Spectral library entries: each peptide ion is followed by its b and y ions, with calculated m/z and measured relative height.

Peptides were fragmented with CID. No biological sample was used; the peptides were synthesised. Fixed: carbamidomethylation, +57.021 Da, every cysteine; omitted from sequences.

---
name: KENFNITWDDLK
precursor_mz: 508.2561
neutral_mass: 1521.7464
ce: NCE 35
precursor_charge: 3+
peaks:
  424.219: 100  # b7^2
  676.330: 86  # y5
  777.378: 72  # y6
  389.193: 55  # y6^2
  633.299: 46  # b5
  373.695: 39  # b6^2
  746.383: 37  # b6
  490.251: 20  # y4
  338.669: 17  # y5^2
  260.197: 15  # y2
  317.153: 11  # b5^2
  445.735: 10  # y7^2
  502.756: 10  # y8^2
  632.286: 8  # b10^2
  688.828: 7  # b11^2
  847.431: 7  # b7
  375.224: 5  # y3
  890.462: 5  # y7
  519.256: 3  # b4
  372.188: 2  # b3
  517.259: 2  # b8^2
  574.772: 2  # b9^2
  697.833: 1  # y11^2

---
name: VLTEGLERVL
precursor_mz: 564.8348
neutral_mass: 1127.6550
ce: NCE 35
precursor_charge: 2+
peaks:
  449.753: 100  # b8^2
  499.287: 79  # b9^2
  916.510: 57  # y8
  500.271: 50  # b5
  686.420: 45  # y6
  898.499: 43  # b8
  458.759: 35  # y8^2
  516.314: 24  # y4
  815.462: 19  # y7
  997.568: 17  # b9
  387.271: 15  # y3
  213.160: 13  # b2
  231.170: 13  # y2
  443.250: 12  # b4
  629.398: 11  # y5
  613.356: 9  # b6
  314.207: 7  # b3
  515.301: 6  # y9^2
  742.398: 6  # b7
  1029.594: 2  # y9

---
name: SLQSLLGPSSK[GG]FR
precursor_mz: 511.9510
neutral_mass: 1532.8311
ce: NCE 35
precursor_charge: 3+
peaks:
  667.365: 100  # y11^2
  603.336: 44  # y10^2
  446.735: 38  # y7^2
  201.123: 16  # b2
  418.225: 14  # y6^2
  503.277: 14  # y8^2
  559.819: 9  # y9^2
  642.382: 7  # b6
  329.182: 5  # b3
  892.464: 5  # y7
  322.187: 3  # y2
  529.298: 3  # b5
  835.442: 3  # y6
  416.214: 2  # b4
  564.325: 2  # y3
  606.833: 2  # b11^2
  651.357: 2  # y4
  699.404: 2  # b7
  738.389: 1  # y5

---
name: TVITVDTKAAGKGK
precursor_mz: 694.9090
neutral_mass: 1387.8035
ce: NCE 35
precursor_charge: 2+
peaks:
  594.851: 100  # y12^2
  875.495: 56  # y9
  1075.611: 41  # y11
  760.468: 38  # y8
  538.309: 26  # y11^2
  974.563: 26  # y10
  380.737: 21  # y8^2
  531.325: 21  # y6
  1188.695: 21  # y12
  659.420: 15  # y7
  629.350: 12  # b6
  1185.684: 12  # b12
  460.288: 9  # y5
  529.298: 9  # b11^2
  621.856: 9  # b13^2
  929.530: 9  # b9
  1000.567: 9  # b10
  1057.589: 9  # b11
  314.207: 6  # b3
  389.251: 6  # y4
  415.255: 6  # b4
  514.324: 6  # b5
  644.385: 6  # y13^2
  858.493: 6  # b8
  201.123: 3  # b2
  487.785: 3  # y10^2

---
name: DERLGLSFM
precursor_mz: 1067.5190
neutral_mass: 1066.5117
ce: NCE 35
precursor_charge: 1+
peaks:
  952.492: 100  # y8
  823.449: 17  # y7
  918.468: 4  # b8
  667.348: 2  # y6
  401.178: 1  # b3
  554.264: 1  # y5
  771.400: 1  # b7

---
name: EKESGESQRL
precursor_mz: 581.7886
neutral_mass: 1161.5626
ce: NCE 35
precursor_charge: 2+
peaks:
  776.390: 100  # y7
  905.432: 100  # y8
  503.294: 73  # y4
  516.241: 64  # b9^2
  689.358: 55  # y6
  517.267: 45  # y9^2
  387.187: 36  # b3
  632.336: 18  # y5

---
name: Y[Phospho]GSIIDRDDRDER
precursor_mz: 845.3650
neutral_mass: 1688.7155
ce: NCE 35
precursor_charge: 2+
peaks:
  1386.569: 100  # b11
  1000.414: 74  # b8
  805.344: 73  # y6
  304.162: 65  # y2
  690.317: 53  # y5
  575.290: 35  # y4
  1115.441: 32  # b9
  758.309: 28  # b12^2
  481.226: 25  # y7^2
  729.286: 19  # b6
  1515.611: 15  # b12
  419.188: 14  # y3
  693.788: 14  # b11^2
  651.823: 13  # y10^2
  961.445: 13  # y7
  1271.542: 13  # b10
  695.339: 11  # y11^2
  885.387: 9  # b7
  614.259: 8  # b5
  558.224: 7  # b9^2
  388.090: 6  # b3
  595.281: 5  # y9^2
  501.174: 4  # b4
  403.175: 3  # y6^2
  443.197: 3  # b7^2
  723.850: 3  # y12^2
  301.058: 2  # b2
  500.710: 2  # b8^2
  538.739: 2  # y8^2
  636.274: 2  # b10^2
  1446.693: 2  # y12
  1189.556: 1  # y9

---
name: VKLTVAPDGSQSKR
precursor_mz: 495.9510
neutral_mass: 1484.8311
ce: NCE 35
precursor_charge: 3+
peaks:
  629.841: 100  # y12^2
  573.299: 25  # y11^2
  473.241: 23  # y9^2
  331.683: 21  # y6^2
  437.723: 18  # y8^2
  228.171: 16  # b2
  874.438: 9  # y8
  484.774: 8  # b10^2
  522.775: 8  # y10^2
  341.255: 6  # b3
  824.488: 5  # b8
  612.408: 4  # b6
  662.358: 4  # y6
  541.371: 3  # b5
  390.246: 2  # y3
  442.302: 2  # b4
  693.889: 2  # y13^2
  518.305: 1  # y4
  945.475: 1  # y9

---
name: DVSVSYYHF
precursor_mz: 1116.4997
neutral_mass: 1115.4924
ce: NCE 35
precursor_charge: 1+
peaks:
  951.421: 100  # b8
  1001.473: 40  # y8
  716.304: 31  # y5
  902.404: 27  # y7
  466.208: 21  # y3
  815.372: 13  # y6
  629.272: 12  # y4
  814.362: 11  # b7
  651.298: 5  # b6
  401.203: 3  # b4
  488.235: 2  # b5

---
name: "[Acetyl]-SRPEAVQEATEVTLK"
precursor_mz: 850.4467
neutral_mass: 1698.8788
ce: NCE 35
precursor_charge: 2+
peaks:
  1240.580: 100  # b11
  810.410: 99  # b7
  939.453: 67  # b8
  785.925: 64  # y14^2
  1010.490: 64  # b9
  1339.649: 63  # b12
  682.352: 61  # b6
  777.394: 54  # b14^2
  761.440: 49  # y7
  1440.697: 45  # b13
  1111.538: 43  # b10
  1553.781: 36  # b14
  1188.647: 35  # y11
  512.246: 34  # b4
  460.313: 32  # y4
  556.273: 32  # b10^2
  720.852: 31  # b13^2
  470.230: 28  # b8^2
  583.283: 28  # b5
  361.245: 27  # y3
  890.483: 27  # y8
  1018.542: 24  # y9
  589.356: 22  # y5
  707.875: 22  # y13^2
  286.151: 20  # b2
  1414.742: 17  # y13
  505.749: 15  # b9^2
  659.348: 15  # y12^2
  1117.610: 15  # y10
  690.403: 14  # y6
  670.328: 12  # b12^2
  260.197: 11  # y2
  383.204: 10  # b3
  405.709: 9  # b7^2
  620.794: 9  # b11^2
  559.309: 8  # y10^2
  594.827: 8  # y11^2
  509.774: 4  # y9^2
  381.224: 3  # y7^2
  1317.690: 3  # y12
  1570.844: 3  # y14

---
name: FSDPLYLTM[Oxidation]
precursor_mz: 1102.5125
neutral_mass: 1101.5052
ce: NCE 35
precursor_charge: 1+
peaks:
  836.419: 100  # b7
  937.467: 52  # b8
  723.335: 45  # b6
  753.385: 37  # y6
  543.248: 14  # y4
  868.412: 8  # y7
  560.271: 4  # b5
  380.185: 3  # y3

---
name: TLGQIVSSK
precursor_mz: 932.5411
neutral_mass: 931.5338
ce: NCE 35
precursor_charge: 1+
peaks:
  718.409: 100  # y7
  420.245: 75  # y4
  533.329: 37  # y5
  612.372: 32  # b6
  513.303: 26  # b5
  321.177: 21  # y3
  400.219: 20  # b4
  786.436: 15  # b8
  699.404: 10  # b7
  831.493: 8  # y8
  661.388: 6  # y6